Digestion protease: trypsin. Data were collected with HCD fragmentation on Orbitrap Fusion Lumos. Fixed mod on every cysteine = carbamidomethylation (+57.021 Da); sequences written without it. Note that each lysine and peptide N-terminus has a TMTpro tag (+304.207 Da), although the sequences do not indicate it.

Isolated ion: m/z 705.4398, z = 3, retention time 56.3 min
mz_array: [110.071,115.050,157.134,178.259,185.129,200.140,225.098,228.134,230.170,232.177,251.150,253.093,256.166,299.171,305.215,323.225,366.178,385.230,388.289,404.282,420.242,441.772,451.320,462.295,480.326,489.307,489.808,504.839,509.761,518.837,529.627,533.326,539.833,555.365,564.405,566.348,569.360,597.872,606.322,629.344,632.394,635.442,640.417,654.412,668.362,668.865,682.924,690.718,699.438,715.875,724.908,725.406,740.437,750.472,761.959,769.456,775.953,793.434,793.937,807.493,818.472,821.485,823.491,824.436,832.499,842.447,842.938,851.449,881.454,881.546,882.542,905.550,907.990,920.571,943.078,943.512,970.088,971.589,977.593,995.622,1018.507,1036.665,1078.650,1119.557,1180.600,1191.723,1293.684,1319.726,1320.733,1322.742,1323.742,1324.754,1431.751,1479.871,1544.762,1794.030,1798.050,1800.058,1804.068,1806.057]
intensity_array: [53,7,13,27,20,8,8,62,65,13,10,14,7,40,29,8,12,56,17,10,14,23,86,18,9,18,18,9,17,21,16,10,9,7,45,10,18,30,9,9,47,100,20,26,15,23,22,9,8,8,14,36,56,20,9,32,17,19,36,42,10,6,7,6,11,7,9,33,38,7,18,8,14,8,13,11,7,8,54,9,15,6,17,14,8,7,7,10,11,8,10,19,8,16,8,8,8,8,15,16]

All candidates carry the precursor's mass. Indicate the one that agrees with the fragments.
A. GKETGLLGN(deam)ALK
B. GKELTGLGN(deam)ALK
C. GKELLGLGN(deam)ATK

GKELTGLGN(deam)ALK (B). The b and y ions that match come to 15 for A, 21 for B and 8 for C.

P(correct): 0.99
Assigned peaks: 451.320 = y1, 564.405 = y2, 635.442 = y3, 750.472 = y4, 807.493 = y5, 920.571 = y6, 977.593 = y7, 489.307 = y7(2+), 1078.650 = y8, 1191.723 = y9, 462.295 = b3(2+), 1036.665 = b4, 518.837 = b4(2+), 569.360 = b5(2+), 597.872 = b6(2+), 654.412 = b7(2+), 682.924 = b8(2+), 1479.871 = b9, 740.437 = b9(2+), 775.953 = b10(2+), 832.499 = b11(2+), 823.491 = b11-18(2+), 699.438 = p-18(3+), 228.134 = internal GLG, 305.215 = tag ion, 489.808 = y7(2+) M+1